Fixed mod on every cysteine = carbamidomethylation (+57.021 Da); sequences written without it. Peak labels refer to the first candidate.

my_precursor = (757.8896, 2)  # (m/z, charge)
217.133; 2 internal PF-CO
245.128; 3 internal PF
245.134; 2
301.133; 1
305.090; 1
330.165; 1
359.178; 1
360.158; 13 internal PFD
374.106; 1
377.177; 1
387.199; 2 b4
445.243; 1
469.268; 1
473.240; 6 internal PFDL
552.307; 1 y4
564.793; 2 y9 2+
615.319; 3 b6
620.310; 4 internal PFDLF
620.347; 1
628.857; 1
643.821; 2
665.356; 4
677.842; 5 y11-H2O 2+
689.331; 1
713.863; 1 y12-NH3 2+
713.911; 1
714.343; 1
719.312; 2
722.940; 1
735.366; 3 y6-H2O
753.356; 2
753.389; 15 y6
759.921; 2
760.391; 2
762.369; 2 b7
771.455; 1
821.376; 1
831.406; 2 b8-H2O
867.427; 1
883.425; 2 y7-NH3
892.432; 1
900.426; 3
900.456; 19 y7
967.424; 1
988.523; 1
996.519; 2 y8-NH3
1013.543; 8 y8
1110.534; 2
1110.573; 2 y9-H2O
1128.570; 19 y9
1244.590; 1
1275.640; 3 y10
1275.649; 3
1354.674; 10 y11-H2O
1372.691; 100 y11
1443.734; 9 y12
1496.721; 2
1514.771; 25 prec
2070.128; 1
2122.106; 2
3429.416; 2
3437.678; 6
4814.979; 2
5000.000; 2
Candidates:
1. AAPFDLFSNYNKK - high, 99%
Mods: none; Molecular formula: C71H103N17O20; Precursor mass error: +5.4 ppm; Bond coverage: 8 of 12; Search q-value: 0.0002; Order taken from the database: S8-N9, Y10-K13

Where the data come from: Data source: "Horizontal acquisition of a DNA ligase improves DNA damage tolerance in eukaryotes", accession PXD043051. Species of origin: Adineta vaga. Sample conditions: material: whole animal soluble protein extract. Protease: trypsin. Measured on timsTOF Pro.